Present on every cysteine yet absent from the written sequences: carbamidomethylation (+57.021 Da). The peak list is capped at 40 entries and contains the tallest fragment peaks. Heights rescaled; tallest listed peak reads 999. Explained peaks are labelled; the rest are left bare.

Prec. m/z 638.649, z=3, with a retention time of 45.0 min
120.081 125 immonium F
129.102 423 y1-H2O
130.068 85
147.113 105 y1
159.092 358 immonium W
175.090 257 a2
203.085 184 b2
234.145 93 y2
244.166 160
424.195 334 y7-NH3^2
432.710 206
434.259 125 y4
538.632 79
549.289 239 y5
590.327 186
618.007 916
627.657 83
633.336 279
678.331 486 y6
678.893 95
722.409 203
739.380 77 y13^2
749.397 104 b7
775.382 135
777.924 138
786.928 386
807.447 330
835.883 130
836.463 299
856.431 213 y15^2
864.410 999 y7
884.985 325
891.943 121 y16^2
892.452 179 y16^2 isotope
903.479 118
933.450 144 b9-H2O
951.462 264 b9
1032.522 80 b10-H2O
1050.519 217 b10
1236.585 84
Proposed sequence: MASFKLADSVWEDSLSK
Confidence in the match: 99%
Competing matches: none in contention
Matched intensity: 55%; Observed mass: 1912.925 Da; Stretches of unproven order: S3-F4, K5-A7, D8-S9, S14-L15

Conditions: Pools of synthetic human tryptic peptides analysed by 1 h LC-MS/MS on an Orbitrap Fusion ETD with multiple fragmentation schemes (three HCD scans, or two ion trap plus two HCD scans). Sample conditions: run type: standard. Note that fragmentation was by HCD. The sample consists of synthetic peptides.